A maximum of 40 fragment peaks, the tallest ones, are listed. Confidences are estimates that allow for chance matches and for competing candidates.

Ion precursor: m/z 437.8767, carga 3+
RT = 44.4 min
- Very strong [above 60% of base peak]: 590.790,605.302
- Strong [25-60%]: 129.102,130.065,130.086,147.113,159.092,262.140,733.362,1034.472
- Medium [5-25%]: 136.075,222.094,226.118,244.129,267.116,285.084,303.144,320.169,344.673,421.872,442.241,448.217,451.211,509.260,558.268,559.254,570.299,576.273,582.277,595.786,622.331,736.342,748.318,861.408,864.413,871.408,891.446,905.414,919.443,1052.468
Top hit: MYRIGDQWDK, 99%
PTMs: none
Calculated mass: 1310.6078 Da
Organism: Homo sapiens
Neutral mass: 1310.608 Da
Termini: one end was not made by the enzyme
Order taken from the database: G5-D6
Peak labels:
- 129.102: y1-H2O
- 130.086: y1-NH3
- 136.075: Imm-Y
- 147.113: y1
- 159.092: Imm-W
- 244.129: y2-H2O
- 262.140: y2
- 267.116: a2
- 320.169: internal YR
- 442.241: internal RIGD
- 448.217: y3
- 451.211: b3
- 509.260: y8^2
- 558.268: y4-H2O
- 559.254: y4-NH3
- 576.273: y4
- 582.277: y9-NH3^2
- 590.790: y9^2
- 736.342: b6
- 748.318: y6
- 861.408: y7

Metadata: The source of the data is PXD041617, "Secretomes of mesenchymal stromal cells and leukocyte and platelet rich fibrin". The sample under study is from Homo sapiens. Sample details: material: L-PRF conditioned medium; extract: conditioned medium, 3 kDa ultrafiltration. Peptides were generated by digestion with trypsin. MS instrument: LTQ Orbitrap Elite | fragmentation: HCD.